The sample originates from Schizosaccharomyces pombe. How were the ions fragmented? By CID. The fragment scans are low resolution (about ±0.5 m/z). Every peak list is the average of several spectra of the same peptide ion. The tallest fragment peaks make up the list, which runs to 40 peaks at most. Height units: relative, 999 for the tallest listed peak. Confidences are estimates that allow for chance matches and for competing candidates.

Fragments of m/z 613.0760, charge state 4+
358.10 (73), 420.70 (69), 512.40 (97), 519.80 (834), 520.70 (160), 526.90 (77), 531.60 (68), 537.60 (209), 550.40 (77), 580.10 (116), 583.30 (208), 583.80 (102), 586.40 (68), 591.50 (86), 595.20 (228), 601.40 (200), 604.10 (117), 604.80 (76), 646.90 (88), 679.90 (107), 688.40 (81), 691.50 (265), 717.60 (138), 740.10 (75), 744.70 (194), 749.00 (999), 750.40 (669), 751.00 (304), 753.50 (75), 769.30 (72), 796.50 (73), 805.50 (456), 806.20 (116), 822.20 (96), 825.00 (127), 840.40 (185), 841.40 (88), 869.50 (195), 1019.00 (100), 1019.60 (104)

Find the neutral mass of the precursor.
Neutral mass = 4 × (m/z − 1.00728) = 2448.275 Da.

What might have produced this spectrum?
SIVIVAEGAIDSELNHISPEDIK
Chance of being right: 99%

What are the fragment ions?
358.10 y3-NH3 | 512.40 b5 | 526.90 y9++ | 537.60 y14+++ | 580.10 y16+++ | 601.40 y5 | 646.90 y18+++ | 679.90 y19+++ | 688.40 y6 | 691.50 y12++ | 717.60 y20+++ | 740.10 y13-H2O++ | 749.00 y13++ | 750.40 y21+++ | 769.30 b8 | 796.50 y14-H2O++ | 805.50 y14++ | 825.00 b16++ | 840.40 b9 | 841.40 b9 isotope | 869.50 y16++ | 1019.00 y19++